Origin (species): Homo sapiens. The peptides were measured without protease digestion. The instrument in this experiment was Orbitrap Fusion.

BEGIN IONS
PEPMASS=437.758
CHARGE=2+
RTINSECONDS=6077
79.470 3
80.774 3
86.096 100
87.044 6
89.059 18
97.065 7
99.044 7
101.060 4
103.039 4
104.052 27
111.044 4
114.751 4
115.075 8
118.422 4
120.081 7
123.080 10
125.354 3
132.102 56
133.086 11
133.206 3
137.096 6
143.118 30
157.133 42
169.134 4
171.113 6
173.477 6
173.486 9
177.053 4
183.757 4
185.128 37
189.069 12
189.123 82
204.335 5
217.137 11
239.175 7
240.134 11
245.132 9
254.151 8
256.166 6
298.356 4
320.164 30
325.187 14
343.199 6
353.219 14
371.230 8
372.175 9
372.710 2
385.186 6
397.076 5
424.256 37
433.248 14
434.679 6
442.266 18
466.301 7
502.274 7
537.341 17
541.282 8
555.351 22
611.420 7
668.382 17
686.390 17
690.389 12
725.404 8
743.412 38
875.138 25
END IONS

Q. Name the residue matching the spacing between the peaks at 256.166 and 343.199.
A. The step is 87.033; serine (S) has residue mass 87.032 and matches it.

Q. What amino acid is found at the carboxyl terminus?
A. Leucine or isoleucine, i.e. L/I.

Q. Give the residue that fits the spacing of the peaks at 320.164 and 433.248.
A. Gap 113.084: leucine or isoleucine (L/I), residue mass 113.084.

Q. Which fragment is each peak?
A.
132.102 → y1
189.123 → y2
320.164 → y3
433.248 → y4
690.389 → y7
185.128 → b2
256.166 → b3
343.199 → b4
442.266 → b5
555.351 → b6
686.390 → b7
743.412 → b8
171.113 → y2-H2O
325.187 → b4-H2O
424.256 → b5-H2O
537.341 → b6-H2O
668.382 → b7-H2O
725.404 → b8-H2O
157.133 → a2
189.069 → MG internal
217.137 → IM-CO internal
245.132 → IM internal
371.230 → LASV internal
86.096 → imm(L/I)
104.052 → imm(M)

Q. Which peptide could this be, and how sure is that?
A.
#1 ALASVIMGL - high